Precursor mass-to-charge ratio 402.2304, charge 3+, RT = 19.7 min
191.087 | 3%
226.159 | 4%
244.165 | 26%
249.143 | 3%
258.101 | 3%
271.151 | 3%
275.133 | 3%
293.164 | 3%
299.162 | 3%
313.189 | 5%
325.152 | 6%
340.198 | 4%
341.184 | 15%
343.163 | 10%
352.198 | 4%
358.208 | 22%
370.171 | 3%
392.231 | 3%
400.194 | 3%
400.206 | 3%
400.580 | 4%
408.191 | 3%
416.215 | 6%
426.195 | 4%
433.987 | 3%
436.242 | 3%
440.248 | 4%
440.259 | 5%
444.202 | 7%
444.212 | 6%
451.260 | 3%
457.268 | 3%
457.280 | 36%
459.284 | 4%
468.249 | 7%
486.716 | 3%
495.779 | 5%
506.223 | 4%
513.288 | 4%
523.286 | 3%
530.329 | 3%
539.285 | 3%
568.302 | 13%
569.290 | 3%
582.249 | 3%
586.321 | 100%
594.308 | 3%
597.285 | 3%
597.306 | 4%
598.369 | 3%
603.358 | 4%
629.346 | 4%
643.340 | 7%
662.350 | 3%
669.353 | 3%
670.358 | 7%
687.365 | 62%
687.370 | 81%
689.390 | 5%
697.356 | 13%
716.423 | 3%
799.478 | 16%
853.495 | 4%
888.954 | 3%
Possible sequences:
- TIHHIQSLGAK	moderate
Assignments: 352.20 [b3], 457.28 [y5-H2O], 495.78 [y9++], 586.32 [y6-NH3], 716.42 [y7], 853.50 [y8]

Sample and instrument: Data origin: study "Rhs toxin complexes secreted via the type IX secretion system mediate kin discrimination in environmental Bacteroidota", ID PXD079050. The sample material stems from Chryseobacterium nematophagum. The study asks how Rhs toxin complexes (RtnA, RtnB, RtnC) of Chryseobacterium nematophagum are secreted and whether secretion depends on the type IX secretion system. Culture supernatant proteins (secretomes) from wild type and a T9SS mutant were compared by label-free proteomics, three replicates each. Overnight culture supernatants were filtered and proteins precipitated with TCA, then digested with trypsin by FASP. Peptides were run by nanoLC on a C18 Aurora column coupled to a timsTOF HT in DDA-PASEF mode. Conditions of this sample: material: culture supernatant (secreted proteins); time: overnight culture; extract: TCA precipitation. Cleaved with trypsin. Measured on timsTOF HT.